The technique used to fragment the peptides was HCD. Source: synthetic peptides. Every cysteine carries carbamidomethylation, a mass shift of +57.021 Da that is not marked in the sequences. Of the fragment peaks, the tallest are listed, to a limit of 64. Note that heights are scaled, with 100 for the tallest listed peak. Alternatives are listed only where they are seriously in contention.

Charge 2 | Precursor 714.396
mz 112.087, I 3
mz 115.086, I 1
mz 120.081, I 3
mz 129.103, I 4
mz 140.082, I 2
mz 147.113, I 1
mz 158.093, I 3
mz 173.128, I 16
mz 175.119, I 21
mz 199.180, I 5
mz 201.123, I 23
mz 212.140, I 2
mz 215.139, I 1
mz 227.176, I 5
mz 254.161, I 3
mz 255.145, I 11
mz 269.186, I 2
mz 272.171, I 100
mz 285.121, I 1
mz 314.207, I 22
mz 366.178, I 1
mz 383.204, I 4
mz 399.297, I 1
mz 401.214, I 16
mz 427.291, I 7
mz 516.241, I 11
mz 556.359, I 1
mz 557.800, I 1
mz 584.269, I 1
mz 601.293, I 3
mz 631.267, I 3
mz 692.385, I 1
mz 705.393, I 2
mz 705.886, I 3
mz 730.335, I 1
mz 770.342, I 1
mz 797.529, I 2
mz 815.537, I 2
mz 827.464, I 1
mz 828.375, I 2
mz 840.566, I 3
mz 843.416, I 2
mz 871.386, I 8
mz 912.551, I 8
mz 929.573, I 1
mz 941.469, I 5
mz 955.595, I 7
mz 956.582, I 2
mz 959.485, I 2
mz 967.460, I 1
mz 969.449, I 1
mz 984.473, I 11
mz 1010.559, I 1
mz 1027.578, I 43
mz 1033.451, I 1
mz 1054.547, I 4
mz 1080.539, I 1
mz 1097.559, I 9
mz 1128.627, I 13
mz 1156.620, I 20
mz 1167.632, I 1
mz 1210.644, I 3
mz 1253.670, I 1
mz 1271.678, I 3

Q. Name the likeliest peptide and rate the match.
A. SLIILTRDDEPR, 99%

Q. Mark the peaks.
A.
  175.119 y1
  272.171 y2
  401.214 y3
  516.241 y4
  631.267 y5
  557.800 y9++
  201.123 b2
  314.207 b3
  427.291 b4
  797.529 b7
  912.551 b8
  1027.578 b9
  1156.620 b10
  1253.670 b11
  158.093 y1-NH3
  254.161 y2-H2O
  255.145 y2-NH3
  383.204 y3-H2O
  770.342 y6-NH3
  871.386 y7-NH3
  984.473 y8-NH3
  1097.559 y9-NH3
  1210.644 y10-NH3
  1010.559 b9-NH3
  173.128 a2
  399.297 a4
  1128.627 a10
  705.393 p-H2O++
  705.886 p-NH3++
  199.180 int(LI-CO)
  215.139 int(LT)
  227.176 int(LI)
  112.087 immonium R-NH3

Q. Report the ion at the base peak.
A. Assignment for m/z 272.171: y2, i.e. the last 2 residues (PR), charge 1+.

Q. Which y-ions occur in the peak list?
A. y1, y2, y3, y4, y5 and y9.

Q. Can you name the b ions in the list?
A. b2, b3, b4, b7, b8, b9, b10 and b11.

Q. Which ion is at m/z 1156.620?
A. m/z 1156.620 is identified as b10, representing the first 10 residues (SLIILTRDDE), charge 1+.